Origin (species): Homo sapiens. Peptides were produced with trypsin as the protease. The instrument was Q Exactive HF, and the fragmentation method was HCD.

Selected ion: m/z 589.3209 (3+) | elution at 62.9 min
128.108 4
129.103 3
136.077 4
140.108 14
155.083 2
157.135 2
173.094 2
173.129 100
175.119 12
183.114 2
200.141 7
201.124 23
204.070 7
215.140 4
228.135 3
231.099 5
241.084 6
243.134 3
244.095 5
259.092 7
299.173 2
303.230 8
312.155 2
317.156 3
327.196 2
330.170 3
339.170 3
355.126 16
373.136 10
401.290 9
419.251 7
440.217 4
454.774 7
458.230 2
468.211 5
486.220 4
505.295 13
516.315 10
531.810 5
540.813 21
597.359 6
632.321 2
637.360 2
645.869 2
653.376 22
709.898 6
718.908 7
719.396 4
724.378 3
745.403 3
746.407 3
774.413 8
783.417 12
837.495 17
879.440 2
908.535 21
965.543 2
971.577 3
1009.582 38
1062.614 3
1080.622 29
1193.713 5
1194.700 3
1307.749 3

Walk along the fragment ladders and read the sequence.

With a charge of 3+, the precursor at m/z 589.3209 amounts to 1764.941 Da as a neutral molecule.

The y series goes from the C-terminus, and its starting value is water plus a proton (19.018):
y1 175.119: +156.101 = R
y3 401.290: +226.171 = a mass that would fit L/I + L/I
y4 516.315: +115.025 = D
y5 653.376: +137.061 = H
y ion 837.495: +184.119 = a mass that would fit A + L/I
y ion 908.535: +71.040 = A
y ion 1009.582: +101.047 = T
y ion 1080.622: +71.040 = A
y ion 1193.713: +113.091 = L/I
y ion 1307.749: +114.036 = N
Delta mass, final y ion to intact peptide (MH+): 458.20 = a stretch that the mass alone does not identify

b ions, from the N-terminus, starting at a proton (1.007):
b2 201.124: +200.117 = a mass that would fit L/I + S, or T + V
b3 330.170: +129.046 = E

From b 330.170, y 1307.749 and the neutral mass: 129.04 = E

Reading, N- to C-terminus: [200.117]EENLATA[184.119]HD[226.171]R (unresolved stretches are given as masses). L = Leu or Ile.

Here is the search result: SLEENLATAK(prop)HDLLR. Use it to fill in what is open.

The gap of 200.117 is SL, calculated 200.116.
The gap of 184.119 is K(prop), calculated 184.121.
The gap of 226.171 is LL, calculated 226.168.
Whole peptide: calculated 1764.937 Da, measured 1764.941.

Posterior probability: 0.90
Ion assignments:
  155.083 internal-AT-H2O
  173.094 internal-AT
  173.129 a2
  175.119 y1
  183.114 b2-H2O
  200.141 internal-NL-CO
  201.124 b2
  215.140 internal-LE-CO
  228.135 internal-NL
  231.099 internal-EE-CO
  241.084 internal-EE-H2O
  243.134 internal-LE
  244.095 internal-EN
  259.092 internal-EE
  299.173 internal-NLA
  312.155 b3-H2O
  327.196 y5 2+
  330.170 b3
  355.126 internal-EEN-H2O
  373.136 internal-EEN
  401.290 y3
  419.251 y6 2+
  454.774 y7 2+
  486.220 internal-LEEN
  505.295 y8 2+
  516.315 y4
  531.810 y9-H2O 2+
  540.813 y9 2+
  597.359 y10 2+
  645.869 y11-NH3 2+
  653.376 y5
  709.898 y12-H2O 2+
  718.908 y12 2+
  774.413 y13-H2O 2+
  783.417 y13 2+
  837.495 y6
  908.535 y7
  1009.582 y8
  1062.614 y9-H2O
  1080.622 y9
  1193.713 y10
  1307.749 y11